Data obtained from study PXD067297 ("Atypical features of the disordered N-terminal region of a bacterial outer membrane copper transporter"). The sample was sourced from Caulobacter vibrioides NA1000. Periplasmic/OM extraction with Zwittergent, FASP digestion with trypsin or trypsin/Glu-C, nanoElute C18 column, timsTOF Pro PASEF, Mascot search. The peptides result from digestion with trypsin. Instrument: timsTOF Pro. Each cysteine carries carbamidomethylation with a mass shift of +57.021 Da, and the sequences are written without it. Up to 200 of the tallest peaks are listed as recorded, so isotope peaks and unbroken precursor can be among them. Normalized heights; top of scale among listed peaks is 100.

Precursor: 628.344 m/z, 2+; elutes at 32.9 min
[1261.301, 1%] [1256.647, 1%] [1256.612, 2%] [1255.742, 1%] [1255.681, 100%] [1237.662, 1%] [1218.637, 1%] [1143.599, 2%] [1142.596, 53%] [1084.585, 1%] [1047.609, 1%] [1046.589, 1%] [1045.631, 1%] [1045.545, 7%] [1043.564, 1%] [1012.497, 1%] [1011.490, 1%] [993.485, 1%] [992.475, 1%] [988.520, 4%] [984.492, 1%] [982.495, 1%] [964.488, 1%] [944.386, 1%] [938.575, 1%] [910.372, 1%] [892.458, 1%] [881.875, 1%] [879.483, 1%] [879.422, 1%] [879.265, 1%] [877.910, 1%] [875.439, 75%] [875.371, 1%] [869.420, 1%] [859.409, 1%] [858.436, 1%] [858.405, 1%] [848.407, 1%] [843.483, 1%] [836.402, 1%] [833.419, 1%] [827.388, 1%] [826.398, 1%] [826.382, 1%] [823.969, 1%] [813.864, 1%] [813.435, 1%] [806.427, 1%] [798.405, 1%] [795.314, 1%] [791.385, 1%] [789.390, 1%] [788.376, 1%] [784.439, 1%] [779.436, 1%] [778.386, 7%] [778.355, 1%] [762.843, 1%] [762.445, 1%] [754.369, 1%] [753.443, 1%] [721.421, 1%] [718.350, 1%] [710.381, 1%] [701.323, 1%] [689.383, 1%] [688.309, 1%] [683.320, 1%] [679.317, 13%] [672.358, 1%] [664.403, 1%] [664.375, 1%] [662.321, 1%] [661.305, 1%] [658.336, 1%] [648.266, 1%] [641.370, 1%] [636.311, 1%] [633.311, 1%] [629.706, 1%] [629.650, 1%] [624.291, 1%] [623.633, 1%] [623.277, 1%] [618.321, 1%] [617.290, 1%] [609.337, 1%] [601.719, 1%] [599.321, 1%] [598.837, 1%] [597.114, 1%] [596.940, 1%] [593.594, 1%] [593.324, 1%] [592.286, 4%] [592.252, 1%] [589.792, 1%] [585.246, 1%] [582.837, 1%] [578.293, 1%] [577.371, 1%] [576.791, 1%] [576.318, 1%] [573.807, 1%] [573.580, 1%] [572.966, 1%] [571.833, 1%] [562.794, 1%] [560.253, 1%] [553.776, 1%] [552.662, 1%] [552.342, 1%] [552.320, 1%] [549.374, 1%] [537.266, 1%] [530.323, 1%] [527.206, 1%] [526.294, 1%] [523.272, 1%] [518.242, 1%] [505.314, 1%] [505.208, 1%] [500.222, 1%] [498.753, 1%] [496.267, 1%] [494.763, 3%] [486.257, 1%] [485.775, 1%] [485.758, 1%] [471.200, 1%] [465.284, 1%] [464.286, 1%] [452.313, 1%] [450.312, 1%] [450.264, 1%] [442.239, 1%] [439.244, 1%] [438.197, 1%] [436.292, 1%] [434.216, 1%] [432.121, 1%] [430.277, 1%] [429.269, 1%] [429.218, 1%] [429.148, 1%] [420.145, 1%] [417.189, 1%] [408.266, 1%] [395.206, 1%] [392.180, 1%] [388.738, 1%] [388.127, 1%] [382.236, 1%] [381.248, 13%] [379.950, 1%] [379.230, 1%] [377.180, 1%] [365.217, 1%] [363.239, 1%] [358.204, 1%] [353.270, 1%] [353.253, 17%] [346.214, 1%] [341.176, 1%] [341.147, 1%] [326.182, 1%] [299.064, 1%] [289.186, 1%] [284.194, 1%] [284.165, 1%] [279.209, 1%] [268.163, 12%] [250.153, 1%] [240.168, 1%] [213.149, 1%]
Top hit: IPGLPVSGTCVR
Probability correct: 0.99
Competing matches: none
Calculated mass: 1254.6754 Da; Matched intensity: 87%; Bond coverage: 10 of 11; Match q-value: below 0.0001; From protein: Aspartate-semialdehyde dehydrogenase (asd, A0A0H3CDS9); Location: 244-255; Taxon: Caulobacter vibrioides
Ion assignments:
ion	m/z
a3	240.168
b3-H2O	250.153
b3	268.163
a4	353.253
b4-H2O	363.239
int PGLP	365.217
b4	381.248
y3-NH3	417.189
y8-H2O 2+	429.218
y3	434.216
int PGLPV	464.286
y9-H2O 2+	485.758
y9-H2O 2+ isotope	486.257
y9 2+	494.763
y4-NH3	518.242
y10 2+	523.272
a6	549.374
y11-H2O 2+	562.794
b6	577.371
y5	592.286
y6-H2O	661.305
b7	664.403
y6	679.317
b8	721.421
y7	778.386
y8-NH3	858.405
y8	875.439
b10-H2O	964.488
b10	982.495
y9	988.520
y10	1045.545
y11	1142.596
y11 isotope	1143.599
prec	1255.681